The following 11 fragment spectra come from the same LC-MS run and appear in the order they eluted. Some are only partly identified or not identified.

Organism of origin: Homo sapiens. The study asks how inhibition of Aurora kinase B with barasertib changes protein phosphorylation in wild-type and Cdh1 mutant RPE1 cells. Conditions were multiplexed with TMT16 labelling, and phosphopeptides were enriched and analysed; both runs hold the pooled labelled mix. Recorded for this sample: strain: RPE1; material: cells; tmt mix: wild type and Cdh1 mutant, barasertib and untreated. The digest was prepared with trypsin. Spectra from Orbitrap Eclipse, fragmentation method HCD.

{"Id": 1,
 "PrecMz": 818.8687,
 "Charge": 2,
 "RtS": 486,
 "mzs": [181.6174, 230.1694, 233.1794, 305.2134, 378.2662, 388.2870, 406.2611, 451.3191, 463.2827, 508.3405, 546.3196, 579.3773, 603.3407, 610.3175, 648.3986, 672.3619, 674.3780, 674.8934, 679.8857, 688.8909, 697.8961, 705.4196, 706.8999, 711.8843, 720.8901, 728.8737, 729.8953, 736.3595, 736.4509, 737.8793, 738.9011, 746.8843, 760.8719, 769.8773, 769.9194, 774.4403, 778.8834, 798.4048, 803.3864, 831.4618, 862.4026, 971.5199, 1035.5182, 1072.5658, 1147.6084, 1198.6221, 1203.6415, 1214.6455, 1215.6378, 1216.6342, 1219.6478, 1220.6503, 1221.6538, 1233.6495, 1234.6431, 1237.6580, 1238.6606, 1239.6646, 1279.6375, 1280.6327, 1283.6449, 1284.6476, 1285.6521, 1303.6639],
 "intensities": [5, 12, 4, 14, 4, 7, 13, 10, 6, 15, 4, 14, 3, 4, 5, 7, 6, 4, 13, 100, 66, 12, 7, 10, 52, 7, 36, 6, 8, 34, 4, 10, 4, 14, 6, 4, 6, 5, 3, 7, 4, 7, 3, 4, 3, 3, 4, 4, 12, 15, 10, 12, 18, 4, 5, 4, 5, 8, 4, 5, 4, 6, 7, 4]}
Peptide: (tmtpro)-TGM(ox)GS(ph)GS(ph)AGK(tmtpro) (90%)
Bond coverage: 6 of 9
Marked peaks: [(451.3191, "y1"), (508.3405, "y2"), (579.3773, "y3"), (406.2611, "b1"), (463.2827, "b2"), (610.3175, "b3"), (648.3986, "y4-H3PO4"), (705.4196, "y5-H3PO4"), (546.3196, "b3-CH4SO"), (603.3407, "b4-CH4SO"), (736.3595, "b5-H3PO4"), (378.2662, "a1"), (769.8773, "precursor-H3PO4++"), (305.2134, "tag ion")]

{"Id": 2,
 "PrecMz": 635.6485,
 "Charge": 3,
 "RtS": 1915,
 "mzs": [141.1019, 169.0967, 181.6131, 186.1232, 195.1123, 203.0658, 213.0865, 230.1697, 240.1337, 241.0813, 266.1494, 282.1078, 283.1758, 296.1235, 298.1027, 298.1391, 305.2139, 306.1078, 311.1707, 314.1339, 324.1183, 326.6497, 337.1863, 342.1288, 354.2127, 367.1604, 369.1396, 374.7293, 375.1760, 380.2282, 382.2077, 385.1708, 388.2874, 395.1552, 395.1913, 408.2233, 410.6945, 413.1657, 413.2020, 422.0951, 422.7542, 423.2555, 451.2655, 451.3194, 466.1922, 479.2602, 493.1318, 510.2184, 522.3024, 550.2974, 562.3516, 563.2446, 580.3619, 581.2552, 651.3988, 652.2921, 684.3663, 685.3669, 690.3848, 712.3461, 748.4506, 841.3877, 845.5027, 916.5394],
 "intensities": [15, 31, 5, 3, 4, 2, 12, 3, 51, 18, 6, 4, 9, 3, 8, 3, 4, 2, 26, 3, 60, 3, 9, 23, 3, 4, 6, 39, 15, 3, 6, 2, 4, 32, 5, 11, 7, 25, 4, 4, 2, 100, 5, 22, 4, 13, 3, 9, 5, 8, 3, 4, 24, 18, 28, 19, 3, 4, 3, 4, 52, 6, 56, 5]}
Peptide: (ac)-S(ph)ETAPAAPAAAPPAEK(tmtpro) (95%)
Bond coverage: 6 of 15
Marked peaks: [(451.3194, "y1"), (580.3619, "y2"), (651.3988, "y3"), (748.4506, "y4"), (374.7293, "y4++"), (845.5027, "y5"), (423.2555, "y5++"), (916.5394, "y6"), (562.3516, "y2-H2O"), (241.0813, "b2-H3PO4"), (342.1288, "b3-H3PO4"), (422.0951, "b3-H2O"), (413.1657, "b4-H3PO4"), (493.1318, "b4-H2O"), (510.2184, "b5-H3PO4"), (581.2552, "b6-H3PO4"), (652.2921, "b7-H3PO4"), (141.1019, "AP-CO internal"), (169.0967, "AP internal"), (195.1123, "PP internal"), (240.1337, "APA internal"), (266.1494, "APP internal"), (298.1391, "PAE internal"), (311.1707, "APAA internal"), (337.1863, "PAAP internal"), (395.1913, "PPAE internal"), (408.2233, "PAAPA internal"), (479.2602, "PAAPAA internal"), (305.2139, "tag ion")]

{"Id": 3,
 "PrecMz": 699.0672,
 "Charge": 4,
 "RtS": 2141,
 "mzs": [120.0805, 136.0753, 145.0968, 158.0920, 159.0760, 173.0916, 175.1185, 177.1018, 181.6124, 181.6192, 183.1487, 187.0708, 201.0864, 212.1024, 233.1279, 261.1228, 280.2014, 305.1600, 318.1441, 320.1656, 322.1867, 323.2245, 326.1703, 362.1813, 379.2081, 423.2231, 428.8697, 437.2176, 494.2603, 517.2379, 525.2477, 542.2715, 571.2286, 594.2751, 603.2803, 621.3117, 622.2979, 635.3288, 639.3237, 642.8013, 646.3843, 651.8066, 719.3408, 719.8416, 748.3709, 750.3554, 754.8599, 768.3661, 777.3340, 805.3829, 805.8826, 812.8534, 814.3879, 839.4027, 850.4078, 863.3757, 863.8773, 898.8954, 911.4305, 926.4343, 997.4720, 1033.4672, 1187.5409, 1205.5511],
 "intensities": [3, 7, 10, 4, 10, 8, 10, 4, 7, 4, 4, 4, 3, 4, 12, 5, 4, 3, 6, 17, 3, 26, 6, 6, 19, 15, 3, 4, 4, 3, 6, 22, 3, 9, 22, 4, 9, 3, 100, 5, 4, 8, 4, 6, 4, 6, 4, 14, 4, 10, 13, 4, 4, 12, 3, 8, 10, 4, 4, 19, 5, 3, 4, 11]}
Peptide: (tmtpro)-TATC(cam)HSSSS(ph)PPIDAASAEPYGFR (55%); (tmtpro)-TATC(cam)HSSS(ph)SPPIDAASAEPYGFR (15%); (tmtpro)-TATC(cam)HS(ph)SSSPPIDAASAEPYGFR (10%); (tmtpro)-TATC(cam)HSS(ph)SSPPIDAASAEPYGFR (10%)
Same sequence; the site is what is uncertain.
Marked peaks (first sequence): [(175.1185, "y1"), (322.1867, "y2"), (379.2081, "y3"), (542.2715, "y4"), (639.3237, "y5"), (320.1656, "y5++"), (768.3661, "y6"), (839.4027, "y7"), (926.4343, "y8"), (997.4720, "y9"), (525.2477, "b7++"), (863.3757, "b13++"), (898.8954, "b14++"), (158.0920, "y1-NH3"), (305.1600, "y2-NH3"), (362.1813, "y3-NH3"), (622.2979, "y5-NH3"), (750.3554, "y6-H2O"), (863.8773, "y16-H2O++"), (1205.5511, "b9-H3PO4"), (603.2803, "b9-H3PO4++"), (651.8066, "b10-H3PO4++"), (814.3879, "b13-H3PO4++"), (1187.5409, "b21-H3PO4++"), (145.0968, "AT-CO internal"), (159.0760, "AS internal"), (173.0916, "AT internal"), (187.0708, "DA internal"), (201.0864, "AE internal"), (233.1279, "PY-CO internal"), (261.1228, "PY internal"), (318.1441, "PYG internal"), (326.1703, "PID internal"), (423.2231, "PPID internal"), (494.2603, "PPIDA internal"), (120.0805, "F immonium"), (136.0753, "Y immonium")]

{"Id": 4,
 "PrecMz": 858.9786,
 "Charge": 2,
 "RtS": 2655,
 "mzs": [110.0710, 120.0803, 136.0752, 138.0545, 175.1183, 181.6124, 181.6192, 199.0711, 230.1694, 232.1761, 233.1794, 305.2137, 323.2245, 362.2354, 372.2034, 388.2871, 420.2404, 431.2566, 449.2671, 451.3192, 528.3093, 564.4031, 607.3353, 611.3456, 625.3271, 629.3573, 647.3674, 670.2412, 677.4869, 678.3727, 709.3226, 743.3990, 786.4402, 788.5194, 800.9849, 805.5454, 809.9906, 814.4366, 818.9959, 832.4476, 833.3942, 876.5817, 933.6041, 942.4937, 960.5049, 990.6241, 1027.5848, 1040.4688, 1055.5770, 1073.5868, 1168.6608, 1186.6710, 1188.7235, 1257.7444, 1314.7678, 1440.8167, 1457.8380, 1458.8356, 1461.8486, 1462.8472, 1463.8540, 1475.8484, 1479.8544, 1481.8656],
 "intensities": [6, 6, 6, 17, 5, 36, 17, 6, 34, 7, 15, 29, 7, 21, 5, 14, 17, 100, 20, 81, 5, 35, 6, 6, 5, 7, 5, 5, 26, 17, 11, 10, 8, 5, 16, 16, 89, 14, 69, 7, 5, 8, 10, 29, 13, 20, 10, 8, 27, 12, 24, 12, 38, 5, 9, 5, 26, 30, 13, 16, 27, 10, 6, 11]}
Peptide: (tmtpro)-GS(ph)PTGGAQLLK(tmtpro) (98%)
Bond coverage: 9 of 10
Marked peaks: [(451.3192, "y1"), (564.4031, "y2"), (677.4869, "y3"), (805.5454, "y4"), (876.5817, "y5"), (933.6041, "y6"), (990.6241, "y7"), (1188.7235, "y9"), (362.2354, "b1"), (1040.4688, "b8"), (788.5194, "y4-NH3"), (1257.7444, "y10-H3PO4"), (431.2566, "b2-H3PO4"), (528.3093, "b3-H3PO4"), (629.3573, "b4-H3PO4"), (709.3226, "b4-H2O"), (743.3990, "b6-H3PO4"), (814.4366, "b7-H3PO4"), (942.4937, "b8-H3PO4"), (1055.5770, "b9-H3PO4"), (1168.6608, "b10-H3PO4"), (809.9906, "precursor-H3PO4++"), (305.2137, "tag ion")]

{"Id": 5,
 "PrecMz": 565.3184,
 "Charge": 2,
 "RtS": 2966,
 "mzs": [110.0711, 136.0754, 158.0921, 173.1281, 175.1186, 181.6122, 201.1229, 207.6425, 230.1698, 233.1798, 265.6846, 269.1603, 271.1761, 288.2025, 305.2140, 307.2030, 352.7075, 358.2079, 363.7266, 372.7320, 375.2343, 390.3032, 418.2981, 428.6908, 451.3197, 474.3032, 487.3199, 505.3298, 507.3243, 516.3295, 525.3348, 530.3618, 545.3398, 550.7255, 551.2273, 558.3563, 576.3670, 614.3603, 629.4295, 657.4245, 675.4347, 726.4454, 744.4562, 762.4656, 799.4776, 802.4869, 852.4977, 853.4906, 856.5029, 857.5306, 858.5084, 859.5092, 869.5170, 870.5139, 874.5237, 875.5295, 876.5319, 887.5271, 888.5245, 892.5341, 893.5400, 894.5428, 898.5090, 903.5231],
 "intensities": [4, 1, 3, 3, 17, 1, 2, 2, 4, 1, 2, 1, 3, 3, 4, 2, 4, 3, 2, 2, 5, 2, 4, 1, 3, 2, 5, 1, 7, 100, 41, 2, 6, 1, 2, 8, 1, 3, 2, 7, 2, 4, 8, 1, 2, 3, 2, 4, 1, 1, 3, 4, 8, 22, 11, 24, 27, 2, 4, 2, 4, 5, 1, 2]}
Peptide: (tmtpro)-LS(ph)AVSLR (99%)
Bond coverage: 6 of 6
Marked peaks: [(175.1186, "y1"), (288.2025, "y2"), (375.2343, "y3"), (474.3032, "y4"), (545.3398, "y5"), (418.2981, "b1"), (158.0921, "y1-NH3"), (271.1761, "y2-NH3"), (358.2079, "y3-NH3"), (614.3603, "y6-H3PO4"), (487.3199, "b2-H3PO4"), (558.3563, "b3-H3PO4"), (657.4245, "b4-H3PO4"), (744.4562, "b5-H3PO4"), (390.3032, "a1"), (516.3295, "precursor-H3PO4++"), (173.1281, "SL-CO internal"), (201.1229, "SL internal"), (305.2140, "tag ion")]

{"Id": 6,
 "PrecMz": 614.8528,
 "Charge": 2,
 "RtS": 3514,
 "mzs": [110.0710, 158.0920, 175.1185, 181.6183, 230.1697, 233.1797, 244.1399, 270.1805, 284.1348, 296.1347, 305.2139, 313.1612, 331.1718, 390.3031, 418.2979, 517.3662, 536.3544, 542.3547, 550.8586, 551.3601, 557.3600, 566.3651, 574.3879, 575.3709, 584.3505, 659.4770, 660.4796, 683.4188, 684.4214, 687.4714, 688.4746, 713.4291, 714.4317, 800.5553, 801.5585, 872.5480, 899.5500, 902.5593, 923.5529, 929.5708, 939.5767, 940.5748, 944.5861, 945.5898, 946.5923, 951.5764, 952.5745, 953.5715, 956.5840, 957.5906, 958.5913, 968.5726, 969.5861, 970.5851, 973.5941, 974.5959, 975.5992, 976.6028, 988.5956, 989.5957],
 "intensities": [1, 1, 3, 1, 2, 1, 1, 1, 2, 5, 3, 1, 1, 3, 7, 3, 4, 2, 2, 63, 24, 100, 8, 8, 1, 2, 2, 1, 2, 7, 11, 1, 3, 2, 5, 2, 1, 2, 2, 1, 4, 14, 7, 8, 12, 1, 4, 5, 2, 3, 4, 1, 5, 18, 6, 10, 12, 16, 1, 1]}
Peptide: (tmtpro)-LVGIISS(ph)R (70%); (tmtpro)-LVGIIS(ph)SR (20%)
Same sequence; the site is what is uncertain.
Marked peaks (first sequence): [(175.1185, "y1"), (418.2979, "b1"), (517.3662, "b2"), (574.3879, "b3"), (687.4714, "b4"), (800.5553, "b5"), (158.0920, "y1-NH3"), (244.1399, "y2-H3PO4"), (331.1718, "y3-H3PO4"), (713.4291, "y7-H3PO4"), (390.3031, "a1"), (659.4770, "a4"), (305.2139, "tag ion")]

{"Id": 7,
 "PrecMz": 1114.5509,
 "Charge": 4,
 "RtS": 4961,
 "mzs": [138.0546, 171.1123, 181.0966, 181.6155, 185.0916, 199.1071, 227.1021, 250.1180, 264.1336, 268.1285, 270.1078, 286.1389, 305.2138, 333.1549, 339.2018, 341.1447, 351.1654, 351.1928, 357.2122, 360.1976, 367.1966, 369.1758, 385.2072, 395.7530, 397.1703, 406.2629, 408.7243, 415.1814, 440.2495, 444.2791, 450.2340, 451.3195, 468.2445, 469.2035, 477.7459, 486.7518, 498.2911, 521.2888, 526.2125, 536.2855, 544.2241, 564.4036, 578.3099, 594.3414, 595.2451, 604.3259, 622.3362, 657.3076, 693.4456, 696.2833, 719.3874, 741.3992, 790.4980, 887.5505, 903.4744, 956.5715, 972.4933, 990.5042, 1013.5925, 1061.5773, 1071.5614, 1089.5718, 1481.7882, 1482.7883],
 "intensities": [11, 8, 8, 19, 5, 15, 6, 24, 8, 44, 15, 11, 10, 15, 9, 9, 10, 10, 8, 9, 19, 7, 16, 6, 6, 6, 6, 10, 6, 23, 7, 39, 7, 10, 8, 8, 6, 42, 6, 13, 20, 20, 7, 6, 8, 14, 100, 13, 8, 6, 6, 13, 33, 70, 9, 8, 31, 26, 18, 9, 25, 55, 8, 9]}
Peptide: (tmtpro)-TDTPPSSVPTSVISTPSTEEIQSETPGDAQGS(ph)PPELK(tmtpro) (90%)
Bond coverage: 12 of 36
Marked peaks: [(451.3195, "y1"), (564.4036, "y2"), (693.4456, "y3"), (790.4980, "y4"), (395.7530, "y4++"), (887.5505, "y5"), (444.2791, "y5++"), (406.2629, "b1"), (521.2888, "b2"), (622.3362, "b3"), (719.3874, "b4"), (903.4744, "b6"), (990.5042, "b7"), (1089.5718, "b8"), (956.5715, "y6-H3PO4"), (1013.5925, "y7-H3PO4"), (1481.7882, "y12-H3PO4"), (741.3992, "y12-H3PO4++"), (604.3259, "b3-H2O"), (972.4933, "b7-H2O"), (1071.5614, "b8-H2O"), (594.3414, "a3"), (1061.5773, "a8"), (171.1123, "TP-CO internal"), (181.0966, "TP-H2O internal"), (185.0916, "PS internal"), (199.1071, "TP internal"), (227.1021, "PE internal"), (268.1285, "PTS-H2O internal"), (270.1078, "PGD internal"), (286.1389, "PTS internal"), (341.1447, "PGDA internal"), (369.1758, "PPSS internal"), (385.2072, "SVPT internal"), (415.1814, "PSTE internal"), (468.2445, "PPSSV internal"), (469.2035, "PGDAQ internal"), (498.2911, "PTSVI internal"), (544.2241, "PSTEE internal"), (657.3076, "PSTEEI internal"), (305.2138, "tag ion"), (1482.7883, "y12-H3PO4 iso1")]

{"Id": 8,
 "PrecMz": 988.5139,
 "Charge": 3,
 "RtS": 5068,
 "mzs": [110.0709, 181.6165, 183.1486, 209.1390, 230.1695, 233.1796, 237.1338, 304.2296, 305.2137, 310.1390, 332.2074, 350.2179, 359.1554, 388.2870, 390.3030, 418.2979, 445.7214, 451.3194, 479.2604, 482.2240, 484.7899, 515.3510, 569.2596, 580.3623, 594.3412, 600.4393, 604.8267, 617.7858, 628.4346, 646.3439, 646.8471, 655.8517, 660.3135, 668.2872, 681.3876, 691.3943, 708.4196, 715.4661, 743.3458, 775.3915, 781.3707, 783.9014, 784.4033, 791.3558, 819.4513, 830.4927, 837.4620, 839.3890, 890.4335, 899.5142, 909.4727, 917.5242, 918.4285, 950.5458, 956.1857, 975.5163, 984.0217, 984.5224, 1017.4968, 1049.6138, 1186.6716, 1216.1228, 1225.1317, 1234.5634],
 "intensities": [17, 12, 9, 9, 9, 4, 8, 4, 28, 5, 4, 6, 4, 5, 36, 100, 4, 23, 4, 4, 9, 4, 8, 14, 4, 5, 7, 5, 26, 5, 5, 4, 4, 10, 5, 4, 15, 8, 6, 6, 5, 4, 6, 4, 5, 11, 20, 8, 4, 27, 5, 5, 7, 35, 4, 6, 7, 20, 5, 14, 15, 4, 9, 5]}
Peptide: (tmtpro)-LPISDS(ph)PPDTQEIHVIEQEK(tmtpro) (95%)
Bond coverage: 13 of 19
Marked peaks: [(451.3194, "y1"), (580.3623, "y2"), (708.4196, "y3"), (837.4620, "y4"), (950.5458, "y5"), (1049.6138, "y6"), (1186.6716, "y7"), (984.0217, "y14++"), (418.2979, "b1"), (515.3510, "b2"), (628.4346, "b3"), (715.4661, "b4"), (830.4927, "b5"), (691.3943, "y3-NH3"), (819.4513, "y4-H2O"), (975.5163, "y14-NH3++"), (899.5142, "b6-H3PO4"), (390.3030, "a1"), (600.4393, "a3"), (209.1390, "HV-CO internal"), (237.1338, "HV internal"), (310.1390, "PPD internal"), (350.2179, "IHV internal"), (359.1554, "TQE internal"), (479.2604, "EIHV internal"), (668.2872, "PPDTQE internal"), (110.0709, "H immonium"), (305.2137, "tag ion")]

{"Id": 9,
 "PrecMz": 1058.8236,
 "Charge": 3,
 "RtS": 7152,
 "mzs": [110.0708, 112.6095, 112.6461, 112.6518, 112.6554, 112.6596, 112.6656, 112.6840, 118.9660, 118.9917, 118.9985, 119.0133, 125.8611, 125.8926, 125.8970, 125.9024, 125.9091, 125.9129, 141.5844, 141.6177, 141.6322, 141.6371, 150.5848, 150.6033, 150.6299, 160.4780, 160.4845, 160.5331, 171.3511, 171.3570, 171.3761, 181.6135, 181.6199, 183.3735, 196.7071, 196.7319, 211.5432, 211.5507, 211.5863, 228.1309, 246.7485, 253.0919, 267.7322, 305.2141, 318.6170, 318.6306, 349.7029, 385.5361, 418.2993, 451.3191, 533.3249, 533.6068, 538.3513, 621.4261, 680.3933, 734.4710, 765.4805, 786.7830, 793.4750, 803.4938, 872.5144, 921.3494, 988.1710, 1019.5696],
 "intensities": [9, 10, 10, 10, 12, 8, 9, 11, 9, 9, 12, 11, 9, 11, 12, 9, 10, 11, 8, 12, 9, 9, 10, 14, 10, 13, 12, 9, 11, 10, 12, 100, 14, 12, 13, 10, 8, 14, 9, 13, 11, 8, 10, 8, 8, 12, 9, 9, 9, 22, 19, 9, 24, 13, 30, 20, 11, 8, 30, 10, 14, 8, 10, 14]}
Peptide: (tmtpro)-LDFLPEMMVDHC(cam)SLNS(ph)S(ph)PVSK(tmtpro) (50%); (tmtpro)-LDFLPEMMVDHC(cam)S(ph)LNSS(ph)PVSK(tmtpro) (35%)
Same sequence; the site is what is uncertain.
Marked peaks (first sequence): [(451.3191, "y1"), (538.3513, "y2"), (734.4710, "y4"), (418.2993, "b1"), (533.3249, "b2"), (680.3933, "b3"), (793.4750, "b4"), (1019.5696, "b6"), (803.4938, "y5-H3PO4"), (872.5144, "b5-H2O"), (765.4805, "a4"), (110.0708, "H immonium"), (305.2141, "tag ion")]

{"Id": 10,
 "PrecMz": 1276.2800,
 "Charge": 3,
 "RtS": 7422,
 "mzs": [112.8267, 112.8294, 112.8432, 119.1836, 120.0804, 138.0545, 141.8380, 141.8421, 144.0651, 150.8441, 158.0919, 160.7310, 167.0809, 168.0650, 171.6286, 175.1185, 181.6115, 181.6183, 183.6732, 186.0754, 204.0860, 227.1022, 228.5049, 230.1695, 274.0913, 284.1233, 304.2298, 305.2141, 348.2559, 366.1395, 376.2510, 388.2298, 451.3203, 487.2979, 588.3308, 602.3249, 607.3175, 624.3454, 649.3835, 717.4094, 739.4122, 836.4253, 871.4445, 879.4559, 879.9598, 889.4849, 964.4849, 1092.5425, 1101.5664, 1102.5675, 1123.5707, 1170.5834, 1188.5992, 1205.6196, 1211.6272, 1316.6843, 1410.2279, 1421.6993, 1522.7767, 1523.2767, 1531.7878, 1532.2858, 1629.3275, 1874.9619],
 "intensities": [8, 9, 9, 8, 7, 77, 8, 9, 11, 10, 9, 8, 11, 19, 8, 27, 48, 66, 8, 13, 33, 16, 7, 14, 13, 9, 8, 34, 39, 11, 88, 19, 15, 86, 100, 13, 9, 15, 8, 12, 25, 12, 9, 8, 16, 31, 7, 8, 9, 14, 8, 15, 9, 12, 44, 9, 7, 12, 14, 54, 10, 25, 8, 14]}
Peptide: (tmtpro)-APDPEGLARPVS(ph)PDS(ph)PEIISELQQYADVAAAR (85%)
Bond coverage: 12 of 31
Marked peaks: [(175.1185, "y1"), (388.2298, "y4"), (487.2979, "y5"), (602.3249, "y6"), (836.4253, "y8"), (964.4849, "y9"), (1092.5425, "y10"), (1205.6196, "y11"), (1421.6993, "y13"), (376.2510, "b1"), (588.3308, "b3"), (871.4445, "b6"), (158.0919, "y1-NH3"), (1188.5992, "y11-NH3"), (879.9598, "y16-H2O++"), (348.2559, "a1"), (284.1233, "PEG internal"), (624.3454, "PEGLAR internal"), (305.2141, "tag ion")]

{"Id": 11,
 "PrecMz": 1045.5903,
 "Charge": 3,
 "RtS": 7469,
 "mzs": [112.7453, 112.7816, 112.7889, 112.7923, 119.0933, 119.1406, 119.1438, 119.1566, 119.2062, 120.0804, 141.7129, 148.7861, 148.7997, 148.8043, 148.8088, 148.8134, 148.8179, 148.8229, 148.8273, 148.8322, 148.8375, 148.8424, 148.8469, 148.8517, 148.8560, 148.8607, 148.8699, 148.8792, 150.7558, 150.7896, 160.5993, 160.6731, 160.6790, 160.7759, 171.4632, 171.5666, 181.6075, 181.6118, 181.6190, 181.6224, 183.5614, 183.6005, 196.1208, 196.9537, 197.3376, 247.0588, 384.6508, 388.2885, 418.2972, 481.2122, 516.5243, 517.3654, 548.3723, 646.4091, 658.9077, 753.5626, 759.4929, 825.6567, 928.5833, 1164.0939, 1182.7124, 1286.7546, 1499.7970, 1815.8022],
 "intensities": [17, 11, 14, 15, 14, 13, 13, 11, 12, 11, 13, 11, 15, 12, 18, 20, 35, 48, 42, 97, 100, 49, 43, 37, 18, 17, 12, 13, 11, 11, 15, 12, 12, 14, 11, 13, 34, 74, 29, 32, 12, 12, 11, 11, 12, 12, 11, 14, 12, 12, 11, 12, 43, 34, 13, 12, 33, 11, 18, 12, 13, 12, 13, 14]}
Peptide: (tmtpro)-IVELPAPADFLS(ph)LSSETK(tmtpro)PK(tmtpro) (30%); (tmtpro)-IVELPAPADFLSLS(ph)SETK(tmtpro)PK(tmtpro) (25%); (tmtpro)-IVELPAPADFLSLSS(ph)ETK(tmtpro)PK(tmtpro) (25%); (tmtpro)-IVELPAPADFLSLSSET(ph)K(tmtpro)PK(tmtpro) (10%)
Same sequence; the site is what is uncertain.
Marked peaks (first sequence): [(548.3723, "y2"), (418.2972, "b1"), (517.3654, "b2"), (646.4091, "b3"), (759.4929, "b4"), (120.0804, "F immonium")]